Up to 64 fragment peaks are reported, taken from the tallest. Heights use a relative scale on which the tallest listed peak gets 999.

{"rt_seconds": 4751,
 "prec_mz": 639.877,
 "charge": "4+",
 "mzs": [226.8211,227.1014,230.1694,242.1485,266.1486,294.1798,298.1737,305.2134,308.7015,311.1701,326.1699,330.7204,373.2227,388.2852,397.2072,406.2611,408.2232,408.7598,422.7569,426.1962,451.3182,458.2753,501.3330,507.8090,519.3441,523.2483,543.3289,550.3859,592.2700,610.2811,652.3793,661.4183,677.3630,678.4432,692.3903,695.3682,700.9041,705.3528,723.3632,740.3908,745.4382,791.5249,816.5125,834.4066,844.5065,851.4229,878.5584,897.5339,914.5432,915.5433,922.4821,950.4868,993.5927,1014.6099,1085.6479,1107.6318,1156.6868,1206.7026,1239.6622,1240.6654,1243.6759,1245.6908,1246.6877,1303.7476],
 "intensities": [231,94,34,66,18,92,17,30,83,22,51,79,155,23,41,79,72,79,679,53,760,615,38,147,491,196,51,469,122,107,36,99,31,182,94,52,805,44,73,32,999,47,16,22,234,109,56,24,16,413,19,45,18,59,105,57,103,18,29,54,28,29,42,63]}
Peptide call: [TMTpro]-TIPEVAVAAPPVNDSLQVK[TMTpro]
Reliability: very high
Elemental formula: C103[13C]14H196N24[15N]4O34; Calculated monoisotopic mass: 2555.4820 Da; Protein's organism: Bdellovibrio bacteriovorus; Order taken from the database: P3-E4
Fragment ions: 227.10 (PE internal) | 242.15 (LQ internal) | 266.15 (APP internal) | 294.18 (PPV internal) | 305.21 (cleaved tag) | 311.17 (PVN internal) | 326.17 (PEV internal) | 397.21 (PEVA internal) | 406.26 (b1) | 408.22 (PPVN internal) | 426.20 (PVND internal) | 451.32 (y1) | 501.33 (b2-H2O) | 519.34 (b2) | 523.25 (PPVND internal) | 550.39 (y2) | 610.28 (PPVNDS internal) | 652.38 (y9²⁺) | 661.42 (y3-NH3) | 678.44 (y3) | 692.39 (y10-NH3²⁺) | 700.90 (y10²⁺) | 745.44 (b4) | 791.52 (y4) | 816.51 (a5) | 844.51 (b5) | 878.56 (y5) | 897.53 (b6-H2O) | 915.54 (b6) | 993.59 (y6) | 1014.61 (b7) | 1085.65 (b8) | 1107.63 (y7) | 1156.69 (b9) | 1206.70 (y8) | 1303.75 (y9)

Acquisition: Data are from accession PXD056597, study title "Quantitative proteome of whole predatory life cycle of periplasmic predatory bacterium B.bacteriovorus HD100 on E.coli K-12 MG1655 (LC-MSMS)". Source organism: Bdellovibrio bacteriovorus HD100. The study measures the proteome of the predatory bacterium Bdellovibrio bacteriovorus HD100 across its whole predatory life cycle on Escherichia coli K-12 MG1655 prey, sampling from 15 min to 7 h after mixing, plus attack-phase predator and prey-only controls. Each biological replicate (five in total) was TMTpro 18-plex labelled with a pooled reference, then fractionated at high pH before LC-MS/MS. Sample conditions: strain: HD100 and K-12 MG1655; material: cell pellet; genotype: wild type; medium: Ca/HEPES buffer. Peptides were produced with trypsin as the protease. The data come from Orbitrap Fusion Lumos.